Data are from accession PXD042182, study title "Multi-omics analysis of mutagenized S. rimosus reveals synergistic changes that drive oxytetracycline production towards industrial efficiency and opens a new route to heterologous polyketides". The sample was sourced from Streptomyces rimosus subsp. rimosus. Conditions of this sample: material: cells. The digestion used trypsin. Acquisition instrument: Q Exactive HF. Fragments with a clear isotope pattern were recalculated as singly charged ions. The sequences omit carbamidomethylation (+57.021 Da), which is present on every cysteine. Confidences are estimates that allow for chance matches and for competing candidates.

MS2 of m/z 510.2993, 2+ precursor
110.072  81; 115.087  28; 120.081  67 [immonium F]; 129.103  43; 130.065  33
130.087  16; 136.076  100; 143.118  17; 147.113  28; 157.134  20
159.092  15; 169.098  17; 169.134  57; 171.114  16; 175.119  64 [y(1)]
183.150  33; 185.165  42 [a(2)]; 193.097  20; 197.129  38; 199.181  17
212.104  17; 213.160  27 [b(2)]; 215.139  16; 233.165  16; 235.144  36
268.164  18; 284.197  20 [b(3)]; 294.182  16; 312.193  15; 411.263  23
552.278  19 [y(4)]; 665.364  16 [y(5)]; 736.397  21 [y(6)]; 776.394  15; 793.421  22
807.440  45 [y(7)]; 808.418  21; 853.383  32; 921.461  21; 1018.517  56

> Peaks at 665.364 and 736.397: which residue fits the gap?
They sit 71.033 apart, and that matches alanine (A) (residue mass 71.037).

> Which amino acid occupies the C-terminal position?
R, arginine.

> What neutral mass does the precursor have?
1018.584 Da, obtained as 2 × (m/z − 1.00728).

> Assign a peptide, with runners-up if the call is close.
1) VLAALFTER (99%)